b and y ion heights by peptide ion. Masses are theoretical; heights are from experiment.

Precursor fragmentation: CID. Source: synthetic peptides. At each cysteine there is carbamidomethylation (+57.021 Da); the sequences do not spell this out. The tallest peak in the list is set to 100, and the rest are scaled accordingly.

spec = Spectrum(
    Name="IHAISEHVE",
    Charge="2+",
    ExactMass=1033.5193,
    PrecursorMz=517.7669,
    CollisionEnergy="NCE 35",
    ions=[(784.38, 100, "y(7)"), (461.22, 59, "y(8)++"), (394.71, 54, "b(7)++"), (251.15, 46, "b(2)"), (444.24, 39, "b(8)++"), (713.35, 24, "y(6)"), (322.19, 19, "b(3)"), (788.40, 17, "b(7)"), (600.26, 16, "y(5)"), (435.27, 13, "b(4)"), (887.47, 13, "b(8)"), (247.13, 6, "y(2)"), (384.19, 5, "y(3)"), (651.35, 5, "b(6)"), (148.06, 1, "y(1)"), (392.70, 1, "y(7)++")]
)

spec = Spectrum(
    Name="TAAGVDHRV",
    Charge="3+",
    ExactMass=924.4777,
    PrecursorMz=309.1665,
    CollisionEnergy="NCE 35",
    ions=[(377.20, 100, "y(7)++"), (173.09, 21, "b(2)"), (412.72, 12, "y(8)++"), (341.69, 9, "y(6)++"), (263.64, 6, "y(4)++"), (326.66, 3, "b(7)++"), (526.27, 3, "y(4)"), (206.13, 2, "y(3)++"), (244.13, 2, "b(3)"), (411.25, 2, "y(3)"), (301.15, 1, "b(4)")]
)

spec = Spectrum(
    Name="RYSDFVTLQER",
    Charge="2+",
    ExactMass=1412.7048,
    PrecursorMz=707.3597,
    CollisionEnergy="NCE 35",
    ions=[(892.49, 100, "y(7)"), (522.23, 76, "b(4)"), (1239.60, 16, "b(10)"), (1257.61, 12, "y(10)"), (982.50, 11, "b(8)"), (768.37, 10, "b(6)"), (1110.56, 7, "b(9)"), (869.42, 6, "b(7)"), (1094.55, 6, "y(9)"), (646.35, 5, "y(5)"), (669.30, 4, "b(5)"), (745.42, 3, "y(6)"), (1007.52, 3, "y(8)"), (407.20, 2, "b(3)"), (432.22, 2, "y(3)"), (504.26, 2, "y(8)++"), (545.30, 2, "y(4)"), (629.31, 2, "y(10)++"), (304.16, 1, "y(2)"), (320.17, 1, "b(2)")]
)

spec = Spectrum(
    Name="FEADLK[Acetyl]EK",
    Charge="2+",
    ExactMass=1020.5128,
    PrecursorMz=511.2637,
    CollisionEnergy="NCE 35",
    ions=[(745.41, 100, "y(6)"), (277.12, 38, "b(2)"), (746.37, 25, "b(6)"), (674.37, 14, "y(5)"), (559.34, 8, "y(4)"), (348.16, 6, "b(3)"), (446.26, 6, "y(3)"), (874.45, 5, "y(7)"), (463.18, 4, "b(4)"), (875.41, 4, "b(7)"), (576.27, 3, "b(5)"), (276.16, 2, "y(2)")]
)

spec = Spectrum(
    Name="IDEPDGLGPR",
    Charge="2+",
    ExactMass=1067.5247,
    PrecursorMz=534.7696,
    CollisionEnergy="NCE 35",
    ions=[(711.38, 100, "y(7)"), (329.19, 40, "y(3)"), (358.16, 31, "b(3)"), (229.12, 29, "b(2)"), (840.42, 28, "y(8)"), (420.71, 17, "y(8)++"), (955.45, 11, "y(9)"), (740.35, 9, "b(7)"), (499.30, 6, "y(5)"), (356.19, 5, "y(7)++"), (614.33, 5, "y(6)"), (272.17, 4, "y(2)"), (442.28, 2, "y(4)"), (570.24, 2, "b(5)"), (175.12, 1, "y(1)"), (478.23, 1, "y(9)++"), (797.37, 1, "b(8)")]
)

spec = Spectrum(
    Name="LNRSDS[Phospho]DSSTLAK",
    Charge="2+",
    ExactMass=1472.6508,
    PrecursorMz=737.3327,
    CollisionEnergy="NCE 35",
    ions=[(606.35, 100, "y(6)"), (586.29, 86, "b(5)"), (680.79, 53, "y(12)++"), (721.37, 41, "y(7)"), (888.37, 39, "y(8)"), (868.32, 32, "b(7)"), (1327.55, 29, "b(12)"), (623.77, 19, "y(11)++"), (432.28, 16, "y(4)"), (384.24, 14, "b(3)"), (1090.43, 14, "y(10)"), (1256.52, 13, "b(11)"), (331.23, 11, "y(3)"), (664.28, 11, "b(12)++"), (519.31, 10, "y(5)"), (628.76, 9, "b(11)++"), (218.15, 8, "y(2)"), (753.29, 8, "b(6)"), (1143.43, 7, "b(10)"), (955.35, 6, "b(8)"), (471.27, 5, "b(4)"), (228.13, 3, "b(2)"), (545.72, 3, "y(10)++"), (1042.38, 3, "b(9)"), (1246.53, 3, "y(11)"), (478.18, 2, "b(8)++"), (521.70, 2, "b(9)++"), (1003.40, 2, "y(9)"), (444.69, 1, "y(8)++")]
)

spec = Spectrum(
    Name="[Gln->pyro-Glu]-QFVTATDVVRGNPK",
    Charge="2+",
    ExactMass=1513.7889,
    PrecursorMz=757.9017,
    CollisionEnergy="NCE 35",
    ions=[(1271.64, 100, "b(12)"), (985.54, 78, "y(9)"), (769.47, 66, "y(7)"), (884.49, 58, "y(8)"), (579.32, 51, "y(11)++"), (1056.58, 37, "y(10)"), (670.40, 36, "y(6)"), (571.33, 33, "y(5)"), (459.22, 30, "b(4)"), (1157.59, 25, "b(11)"), (244.17, 21, "y(2)"), (1100.57, 21, "b(10)"), (528.79, 20, "y(10)++"), (442.75, 18, "y(8)++"), (493.27, 16, "y(9)++"), (385.24, 15, "y(7)++"), (415.23, 14, "y(4)"), (358.21, 13, "y(3)"), (530.26, 11, "b(5)"), (631.31, 11, "b(6)"), (628.85, 10, "y(12)++"), (845.40, 5, "b(8)"), (684.85, 3, "b(13)++"), (746.34, 3, "b(7)"), (1368.69, 3, "b(13)"), (259.11, 2, "b(2)"), (550.79, 2, "b(10)++"), (636.32, 2, "b(12)++"), (944.47, 2, "b(9)"), (702.39, 1, "y(13)++")]
)

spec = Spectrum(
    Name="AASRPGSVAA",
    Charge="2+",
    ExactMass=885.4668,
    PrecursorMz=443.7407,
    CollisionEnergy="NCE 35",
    ions=[(399.22, 100, "b(9)++"), (726.39, 20, "b(8)"), (363.70, 11, "b(8)++"), (386.21, 8, "b(4)"), (744.40, 8, "y(8)"), (161.09, 7, "y(2)"), (501.27, 7, "y(6)"), (627.32, 3, "b(7)"), (143.08, 2, "b(2)"), (372.70, 2, "y(8)++"), (408.22, 2, "y(9)++"), (797.43, 2, "b(9)"), (260.16, 1, "y(3)")]
)

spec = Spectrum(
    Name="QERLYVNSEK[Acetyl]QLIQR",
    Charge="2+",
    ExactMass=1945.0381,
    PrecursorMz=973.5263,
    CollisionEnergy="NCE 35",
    ions=[(956.55, 100, "y(7)"), (844.98, 90, "y(13)++"), (827.51, 71, "y(6)"), (1157.63, 54, "y(9)"), (1119.54, 50, "b(9)"), (1256.70, 37, "y(10)"), (1532.84, 35, "y(12)"), (1419.76, 30, "y(11)"), (1043.58, 28, "y(8)"), (1771.93, 28, "b(14)"), (1643.88, 19, "b(13)"), (789.43, 16, "b(6)"), (657.40, 13, "y(5)"), (909.50, 13, "y(14)++"), (1417.71, 13, "b(11)"), (903.47, 12, "b(7)"), (1289.65, 12, "b(10)"), (886.47, 11, "b(14)++"), (529.35, 10, "y(4)"), (1530.79, 10, "b(12)"), (414.21, 8, "b(3)"), (416.26, 8, "y(3)"), (690.36, 8, "b(5)"), (527.29, 6, "b(4)"), (645.33, 5, "b(10)++"), (303.18, 4, "y(2)"), (766.93, 4, "y(12)++"), (990.50, 4, "b(8)"), (628.85, 3, "y(10)++"), (709.36, 3, "b(11)++"), (710.38, 3, "y(11)++"), (765.90, 2, "b(12)++"), (822.44, 2, "b(13)++")]
)

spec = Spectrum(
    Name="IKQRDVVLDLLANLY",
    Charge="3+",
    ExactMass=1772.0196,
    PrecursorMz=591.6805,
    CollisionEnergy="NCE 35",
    ions=[(796.48, 100, "b(14)++"), (739.94, 28, "b(13)++"), (740.44, 22, "b(6)"), (682.92, 7, "b(12)++"), (647.40, 6, "b(11)++"), (182.08, 4, "y(1)"), (295.17, 1, "y(2)"), (476.80, 1, "b(8)++"), (534.31, 1, "b(9)++")]
)